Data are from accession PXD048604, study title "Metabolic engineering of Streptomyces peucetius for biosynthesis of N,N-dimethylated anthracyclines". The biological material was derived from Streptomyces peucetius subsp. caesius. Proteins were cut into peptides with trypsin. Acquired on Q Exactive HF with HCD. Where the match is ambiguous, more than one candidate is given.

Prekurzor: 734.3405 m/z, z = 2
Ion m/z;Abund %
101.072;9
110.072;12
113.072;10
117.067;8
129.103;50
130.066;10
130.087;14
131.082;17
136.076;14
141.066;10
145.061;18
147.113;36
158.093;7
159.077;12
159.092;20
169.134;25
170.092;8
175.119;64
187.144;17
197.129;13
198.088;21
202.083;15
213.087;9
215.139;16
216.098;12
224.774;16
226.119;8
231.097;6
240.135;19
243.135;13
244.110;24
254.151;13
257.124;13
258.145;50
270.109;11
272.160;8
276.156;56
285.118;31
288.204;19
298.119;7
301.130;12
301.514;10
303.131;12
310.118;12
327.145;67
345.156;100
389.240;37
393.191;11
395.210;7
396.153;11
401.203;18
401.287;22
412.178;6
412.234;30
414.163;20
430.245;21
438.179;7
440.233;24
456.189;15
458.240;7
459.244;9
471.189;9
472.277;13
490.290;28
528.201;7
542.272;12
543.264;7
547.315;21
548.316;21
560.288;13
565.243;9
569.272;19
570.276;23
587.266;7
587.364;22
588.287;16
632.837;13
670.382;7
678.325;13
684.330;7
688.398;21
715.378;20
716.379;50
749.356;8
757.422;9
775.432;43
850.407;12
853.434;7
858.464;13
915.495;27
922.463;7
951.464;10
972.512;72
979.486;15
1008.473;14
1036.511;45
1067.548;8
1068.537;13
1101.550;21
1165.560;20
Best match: SGGTEGGM[+15.9949]STGELLR
Reliability: confident, 99%
Alternatives: n/a
Modifications: oxidation on M8; Formula: C57H98N18O25S; Monoisotopic mass: 1466.6671 Da; Mass error: -0.5 ppm; Backbone bonds with an ion: 11 of 14; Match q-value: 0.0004; Order taken from the database: S1-G2, T10-E12
Assignments: {"175.119": "y1", "288.204": "y2", "401.287": "y3", "688.398": "y6", "775.432": "y7", "922.463": "y8", "979.486": "y9", "1036.511": "y10", "1165.560": "y11", "145.061": "b2", "202.083": "b3", "303.131": "b4", "158.093": "y1-NH3", "757.422": "y7-H2O", "858.464": "y8-CH4SO", "915.495": "y9-CH4SO", "972.512": "y10-CH4SO", "1101.550": "y11-CH4SO", "285.118": "b4-H2O", "414.163": "b5-H2O", "471.189": "b6-H2O", "528.201": "b7-H2O", "117.067": "a2", "198.088": "internal GGT-H2O", "216.098": "internal GGT", "401.203": "internal TGEL"}